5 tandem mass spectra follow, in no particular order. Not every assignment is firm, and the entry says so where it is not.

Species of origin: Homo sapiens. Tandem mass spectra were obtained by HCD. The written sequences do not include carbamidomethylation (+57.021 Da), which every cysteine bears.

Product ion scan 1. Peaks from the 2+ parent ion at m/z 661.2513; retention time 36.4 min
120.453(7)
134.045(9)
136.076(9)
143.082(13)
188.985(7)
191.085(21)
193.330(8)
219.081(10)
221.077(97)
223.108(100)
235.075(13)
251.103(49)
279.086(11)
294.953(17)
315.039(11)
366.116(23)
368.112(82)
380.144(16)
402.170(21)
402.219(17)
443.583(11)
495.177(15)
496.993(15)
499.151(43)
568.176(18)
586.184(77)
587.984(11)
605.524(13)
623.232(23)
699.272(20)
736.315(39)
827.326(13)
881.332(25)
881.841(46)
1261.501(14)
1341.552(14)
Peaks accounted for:
m/z 223.11: a2
m/z 221.08: y2
m/z 368.11: y3
m/z 586.18: y5
m/z 251.10: b2
m/z 499.15: y4
m/z 736.32: b6
m/z 623.23: b5
m/z 366.12: internal-SMM[+15.9949]
m/z 191.09: internal-SM-CO
m/z 699.27: y6
m/z 568.18: y5-H2O
m/z 380.14: b3
m/z 495.18: b4
m/z 827.33: y7
m/z 235.08: internal-M[+15.9949]S
m/z 219.08: internal-SM
m/z 134.05: y1
m/z 136.08: imm. Y
Top candidate: SYEDQLSMM[+15.9949]SD
Match probability: 0.90
Competing matches: SYEDQLSM[+15.9949]MSD - 0.05
The fragments leave the site open.
Chemical formula: C52H80N12O24S2; Intensity explained: 72%; Protein: Protein phosphatase 1 regulatory subunit 21 (PPP1R21, Q6ZMI0); Stretches of unproven order: S1-Y2

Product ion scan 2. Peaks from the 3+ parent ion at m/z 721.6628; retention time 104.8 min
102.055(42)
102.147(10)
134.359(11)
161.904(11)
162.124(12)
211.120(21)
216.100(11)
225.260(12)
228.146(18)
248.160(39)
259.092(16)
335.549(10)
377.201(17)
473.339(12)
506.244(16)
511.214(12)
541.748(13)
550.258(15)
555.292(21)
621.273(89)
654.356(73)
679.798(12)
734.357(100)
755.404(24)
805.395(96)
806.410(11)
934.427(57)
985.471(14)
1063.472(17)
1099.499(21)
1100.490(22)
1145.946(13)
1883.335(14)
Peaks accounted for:
m/z 734.36: y6
m/z 805.40: y7
m/z 621.27: y5
m/z 654.36: b6
m/z 934.43: y8
m/z 102.06: imm. E
m/z 248.16: y2
m/z 755.40: b7
m/z 1099.50: b10
m/z 555.29: b5
m/z 211.12: b2-NH3
m/z 228.15: b2
m/z 377.20: y3
m/z 1063.47: y9
m/z 506.24: y4
m/z 259.09: internal-EE
m/z 550.26: b10++
m/z 541.75: b10-NH3++
Top candidate: ARPETVTNDDEEALDEETK as its M+1 isotope
Match probability: 0.90
Competing matches: none
Chemical formula: C87H140N24O40; Intensity explained: 79%; Protein: RNA-binding protein 25 (RBM25, P49756); Stretches of unproven order: A1-R2, P3-T5, N8-D10, T18-K19

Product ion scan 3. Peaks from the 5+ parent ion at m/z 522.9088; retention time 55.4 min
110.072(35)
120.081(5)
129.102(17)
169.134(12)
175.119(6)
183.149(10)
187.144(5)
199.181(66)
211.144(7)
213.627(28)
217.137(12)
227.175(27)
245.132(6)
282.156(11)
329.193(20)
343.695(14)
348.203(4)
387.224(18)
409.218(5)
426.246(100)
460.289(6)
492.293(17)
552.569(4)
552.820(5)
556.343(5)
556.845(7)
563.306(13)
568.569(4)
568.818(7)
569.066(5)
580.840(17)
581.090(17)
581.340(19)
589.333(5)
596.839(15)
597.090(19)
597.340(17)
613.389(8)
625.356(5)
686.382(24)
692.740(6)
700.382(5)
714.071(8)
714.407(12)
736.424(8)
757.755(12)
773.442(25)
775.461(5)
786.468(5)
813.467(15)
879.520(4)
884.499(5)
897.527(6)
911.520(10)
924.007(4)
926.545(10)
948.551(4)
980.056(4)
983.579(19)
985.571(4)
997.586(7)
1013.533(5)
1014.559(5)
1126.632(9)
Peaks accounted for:
m/z 426.25: y4
m/z 199.18: a2
m/z 110.07: imm. H
m/z 213.63: y4++
m/z 227.18: b2
m/z 773.44: y7
m/z 686.38: y12++
m/z 329.19: y3
m/z 983.58: y9
m/z 387.22: y7++
m/z 492.29: y9++
m/z 563.31: y5
m/z 757.76: y20+++
m/z 282.16: y5++
m/z 183.15: internal-PL-CO
m/z 211.14: internal-PL
m/z 175.12: y1
m/z 409.22: y4-NH3
m/z 556.34: y10++
m/z 348.20: internal-PLH
Top candidate: LLLM[+15.9949]IERGILAEMKPLPLHPPGR
Match probability: 0.75
Competing matches: LLLMIERGILAEM[+15.9949]KPLPLHPPGR - 0.10
The fragments leave the site open.
Protein: Carbohydrate sulfotransferase 14 (CHST14, Q8NCH0)

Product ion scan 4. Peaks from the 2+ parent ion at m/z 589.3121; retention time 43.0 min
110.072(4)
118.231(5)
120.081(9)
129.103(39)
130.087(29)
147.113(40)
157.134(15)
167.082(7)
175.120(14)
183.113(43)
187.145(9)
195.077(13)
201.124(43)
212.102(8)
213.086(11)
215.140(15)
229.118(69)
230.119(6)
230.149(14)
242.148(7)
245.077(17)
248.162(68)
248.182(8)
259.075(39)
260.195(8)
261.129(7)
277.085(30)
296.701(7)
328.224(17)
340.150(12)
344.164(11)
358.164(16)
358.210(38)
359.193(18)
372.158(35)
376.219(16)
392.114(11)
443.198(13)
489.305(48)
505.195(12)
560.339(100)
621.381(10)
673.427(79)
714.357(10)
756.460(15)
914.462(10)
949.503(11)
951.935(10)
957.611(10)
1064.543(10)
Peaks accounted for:
m/z 560.34: y5
m/z 673.43: y6
m/z 229.12: b2
m/z 248.16: y2
m/z 489.31: y4
m/z 201.12: a2
m/z 147.11: y1
m/z 259.08: internal-EM[+15.9949]-H2O
m/z 129.10: y1-H2O
m/z 358.21: y3-H2O
m/z 277.09: internal-EM[+15.9949]
m/z 130.09: y1-NH3
m/z 359.19: y3-NH3
m/z 245.08: internal-DE
m/z 358.16: b3
m/z 376.22: y3
m/z 756.46: y7-CH4SO
m/z 230.15: y2-H2O
m/z 340.15: b3-H2O
m/z 505.20: b4
m/z 392.11: internal-DEM[+15.9949]
m/z 949.50: y8
m/z 1064.54: y9
m/z 261.13: internal-M[+15.9949]I
Top candidate: LDEM[+15.9949]IALQTK
Match probability: 0.99
Competing matches: none
Chemical formula: C50H88N12O18S; Intensity explained: 71%; Protein: Secretogranin-3 (SCG3, Q8WXD2); Stretches of unproven order: none

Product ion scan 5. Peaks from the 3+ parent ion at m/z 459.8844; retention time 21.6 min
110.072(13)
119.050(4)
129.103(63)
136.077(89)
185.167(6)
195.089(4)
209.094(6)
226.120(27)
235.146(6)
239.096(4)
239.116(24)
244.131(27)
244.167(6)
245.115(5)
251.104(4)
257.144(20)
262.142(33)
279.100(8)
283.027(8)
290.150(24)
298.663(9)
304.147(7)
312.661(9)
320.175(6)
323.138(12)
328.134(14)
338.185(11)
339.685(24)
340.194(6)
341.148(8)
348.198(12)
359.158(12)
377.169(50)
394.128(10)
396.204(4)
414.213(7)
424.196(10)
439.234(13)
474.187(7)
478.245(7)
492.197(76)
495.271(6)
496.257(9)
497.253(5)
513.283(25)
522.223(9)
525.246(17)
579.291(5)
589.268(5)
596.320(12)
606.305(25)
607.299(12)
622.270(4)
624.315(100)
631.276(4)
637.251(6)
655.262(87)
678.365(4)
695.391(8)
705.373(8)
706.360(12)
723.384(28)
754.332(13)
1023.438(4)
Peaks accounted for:
m/z 624.32: b6
m/z 136.08: imm. Y
m/z 655.26: y5
m/z 492.20: y4
m/z 377.17: y3
m/z 262.14: y2
m/z 723.38: b7
m/z 244.13: y2-H2O
m/z 606.31: b6-H2O
m/z 239.12: internal-TH
m/z 328.13: y5++
m/z 754.33: y6
m/z 439.23: b4
m/z 110.07: imm. H
m/z 596.32: a6
m/z 359.16: y3-H2O
m/z 706.36: b7-NH3
m/z 338.19: b3
m/z 394.13: internal-YDD
m/z 424.20: internal-HTGQ
m/z 312.66: b6++
m/z 496.26: b5
m/z 522.22: internal-YDDK
m/z 705.37: b7-H2O
m/z 695.39: a7
m/z 279.10: internal-YD
m/z 474.19: y4-H2O
m/z 304.15: b6-NH3++
m/z 478.25: b5-H2O
m/z 637.25: y5-H2O
m/z 320.18: b3-H2O
m/z 245.12: y2-NH3
m/z 589.27: y10++
m/z 631.28: y11-NH3++
m/z 1023.44: y9-NH3
m/z 251.10: internal-YD-CO
Top candidate: VTHTGQVYDDKD
Match probability: 0.99
Competing matches: none
Chemical formula: C58H88N16O23; Intensity explained: 69%; Protein: NADH dehydrogenase [ubiquinone] iron-sulfur protein 6, mitochondrial (NDUFS6, O75380); Stretches of unproven order: V1-T2, K11-D12